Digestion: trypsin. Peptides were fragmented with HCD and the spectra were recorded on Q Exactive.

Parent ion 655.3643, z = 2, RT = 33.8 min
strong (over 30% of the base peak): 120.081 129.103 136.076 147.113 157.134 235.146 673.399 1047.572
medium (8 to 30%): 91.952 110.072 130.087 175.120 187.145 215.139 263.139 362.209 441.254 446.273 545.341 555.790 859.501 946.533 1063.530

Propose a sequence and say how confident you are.
VYTSSVQVGTIR [99%]

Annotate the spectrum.
136.076: immonium Y; 175.120: y1; 187.145: internal TI-CO; 215.139: internal TI; 235.146: a2; 263.139: b2; 446.273: y4; 545.341: y5; 673.399: y6; 859.501: y8; 946.533: y9; 1047.572: y10

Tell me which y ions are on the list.
y1, y4, y5, y6, y8, y9 and y10.